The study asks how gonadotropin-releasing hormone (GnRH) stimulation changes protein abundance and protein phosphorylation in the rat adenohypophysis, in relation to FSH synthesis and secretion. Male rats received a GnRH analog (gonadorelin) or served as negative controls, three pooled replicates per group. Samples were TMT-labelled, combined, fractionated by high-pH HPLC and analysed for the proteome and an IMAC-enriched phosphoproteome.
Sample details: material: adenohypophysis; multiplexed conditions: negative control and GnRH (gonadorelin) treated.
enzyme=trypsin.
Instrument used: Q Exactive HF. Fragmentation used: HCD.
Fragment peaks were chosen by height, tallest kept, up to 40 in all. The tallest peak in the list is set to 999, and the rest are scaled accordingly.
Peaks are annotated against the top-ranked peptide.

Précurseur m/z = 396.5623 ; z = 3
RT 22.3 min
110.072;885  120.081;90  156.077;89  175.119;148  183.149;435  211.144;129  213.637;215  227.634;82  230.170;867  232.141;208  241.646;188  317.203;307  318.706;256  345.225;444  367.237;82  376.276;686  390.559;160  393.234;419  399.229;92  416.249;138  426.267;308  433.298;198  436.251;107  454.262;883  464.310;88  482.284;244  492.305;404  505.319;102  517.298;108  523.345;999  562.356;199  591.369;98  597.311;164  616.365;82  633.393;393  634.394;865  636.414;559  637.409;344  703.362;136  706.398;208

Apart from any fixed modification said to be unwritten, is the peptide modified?
Yes. What should be reported: a TMT 6/10/11-plex tag on the N-terminus and deamidation on N4.

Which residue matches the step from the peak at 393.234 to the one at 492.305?
A gap of 99.071 fits valine (V), residue mass 99.068.

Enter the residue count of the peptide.
Its length is 8 residues.

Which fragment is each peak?
- 175.119: y(1)
- 232.141: y(2)
- 345.225: y(3)
- 482.284: y(4)
- 241.646: y(4)++
- 597.311: y(5)
- 393.234: b(1)
- 492.305: b(2)
- 591.369: b(3)
- 706.398: b(4)
- 464.310: a(2)
- 390.559: precursor-H2O+++
- 110.072: immonium H
- 230.170: whole tag

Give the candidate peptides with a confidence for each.
[TMT6plex]-YVVN[Deamidated]HLGR [secure]